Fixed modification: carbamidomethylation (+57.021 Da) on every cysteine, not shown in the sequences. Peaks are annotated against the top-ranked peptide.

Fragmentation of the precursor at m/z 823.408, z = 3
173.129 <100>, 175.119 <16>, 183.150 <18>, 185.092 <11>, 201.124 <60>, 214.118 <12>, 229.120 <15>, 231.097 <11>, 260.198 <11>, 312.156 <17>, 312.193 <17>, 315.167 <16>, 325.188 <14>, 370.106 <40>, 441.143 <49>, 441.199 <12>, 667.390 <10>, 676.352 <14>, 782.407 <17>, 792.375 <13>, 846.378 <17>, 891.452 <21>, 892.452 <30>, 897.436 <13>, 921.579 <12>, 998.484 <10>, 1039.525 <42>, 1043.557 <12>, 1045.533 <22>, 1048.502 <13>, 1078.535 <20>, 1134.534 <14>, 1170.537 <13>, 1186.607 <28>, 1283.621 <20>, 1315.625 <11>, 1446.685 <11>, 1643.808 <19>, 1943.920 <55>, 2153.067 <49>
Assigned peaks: 173.129 [a2+] | 201.124 [b2+] | 1943.920 [y17+] | 1283.621 [y11+] | 782.407 [y6+] | 315.167 [b3+] | 325.188 [int(INP)] | 792.375 [y13++] | 897.436 [y7+] | 260.198 [y2+] | 1446.685 [y12+] | 998.484 [y8+] | 667.390 [y5+]
Match: SINPLGGFVHYGEVTN(deam)DFLM(ox)LK
P(correct): 99%
Modified residues: deamidation on N16 and oxidation on M20
Calculated monoisotopic mass: 2467.2093 Da
Explained intensity: 39%
Backbone bonds with an ion: 11 of 21
Protein: Large ribosomal subunit protein uL3 (rpl3, Q6Q418)
Protein positions: 313-334
Protein's organism: Danio rerio
Order not shown by the fragments: S1-I2, P4-L5, G6-V9, G12-V14, F18-M20, L21-K22

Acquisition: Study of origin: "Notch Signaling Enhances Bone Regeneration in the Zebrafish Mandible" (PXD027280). The sample was obtained from Danio rerio. Enzymatic digestion was performed using trypsin. Instrument used: Q Exactive HF. The software merged each recognised isotope cluster into one peak at charge 1.